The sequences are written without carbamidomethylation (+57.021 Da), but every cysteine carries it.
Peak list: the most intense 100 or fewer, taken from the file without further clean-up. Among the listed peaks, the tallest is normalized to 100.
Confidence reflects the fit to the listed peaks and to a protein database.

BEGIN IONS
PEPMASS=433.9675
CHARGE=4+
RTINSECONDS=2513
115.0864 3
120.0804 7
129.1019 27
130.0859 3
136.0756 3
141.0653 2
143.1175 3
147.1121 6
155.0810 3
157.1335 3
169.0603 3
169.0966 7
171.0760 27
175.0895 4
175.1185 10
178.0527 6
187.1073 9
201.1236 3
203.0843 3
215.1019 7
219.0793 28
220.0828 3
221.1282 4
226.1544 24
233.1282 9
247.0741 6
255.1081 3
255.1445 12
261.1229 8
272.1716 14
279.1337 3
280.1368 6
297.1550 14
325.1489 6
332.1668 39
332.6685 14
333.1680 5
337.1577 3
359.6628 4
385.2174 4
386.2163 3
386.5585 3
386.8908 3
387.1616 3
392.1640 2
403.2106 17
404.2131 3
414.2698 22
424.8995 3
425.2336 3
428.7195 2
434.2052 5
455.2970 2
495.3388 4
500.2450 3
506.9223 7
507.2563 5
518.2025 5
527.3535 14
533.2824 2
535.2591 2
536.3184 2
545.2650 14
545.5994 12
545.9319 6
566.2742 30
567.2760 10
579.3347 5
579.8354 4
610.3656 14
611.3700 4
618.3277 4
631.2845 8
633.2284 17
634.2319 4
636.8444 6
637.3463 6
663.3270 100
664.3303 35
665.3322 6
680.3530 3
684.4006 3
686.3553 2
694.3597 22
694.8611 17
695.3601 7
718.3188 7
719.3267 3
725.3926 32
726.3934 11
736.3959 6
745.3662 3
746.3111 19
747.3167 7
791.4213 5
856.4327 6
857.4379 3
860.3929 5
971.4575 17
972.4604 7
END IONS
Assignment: VDMDDRLPKPYMPR, 99%
PTMs: none
Molecular formula: C75H121N21O22S2
Monoisotopic mass: 1731.8436 Da
Precursor mass error: -1.6 ppm
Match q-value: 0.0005
Observed mass: 1731.841 Da
Order not fixed by the main ion series: R6-P8
Assigned peaks:
mz,ion
136.0756,immonium Y
175.1185,y1
187.1073,a2
215.1019,b2
255.1445,y2-NH3
272.1716,y2
332.1668,y5^2
332.6685,y5^2+i
333.1680,y5^2+2i
385.2174,int(DRL)
386.5585,y9^3
386.8908,y9^3+i
387.1616,int(DDR)
392.1640,int(PYM)
403.2106,y3
404.2131,y3+i
424.8995,y10^3
425.2336,y10^3+i
495.3388,int(RLPK)
500.2450,int(DDRL)
506.9223,y12^3
507.2563,y12^3+i
518.2025,int(MDDR)
545.2650,y13^3
545.5994,y13^3+i
545.9319,y13^3+2i
566.2742,y4
567.2760,y4+i
579.3347,y9^2
579.8354,y9^2+i
636.8444,y10^2
637.3463,y10^2+i
663.3270,y5
664.3303,y5+i
665.3322,y5+2i
694.3597,y11^2
694.8611,y11^2+i
695.3601,y11^2+2i
791.4213,y6

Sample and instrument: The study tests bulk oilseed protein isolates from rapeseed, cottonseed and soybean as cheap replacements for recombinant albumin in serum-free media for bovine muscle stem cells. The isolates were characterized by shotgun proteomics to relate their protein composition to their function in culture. Conditions of this sample: organism: Brassica napus; material: rapeseed protein isolate; extract: alkaline extraction, acid precipitation, soluble at pH 7.2, ultrafiltration 3 kDa. enzyme=trypsin. Acquisition: HCD on Orbitrap Exploris 480.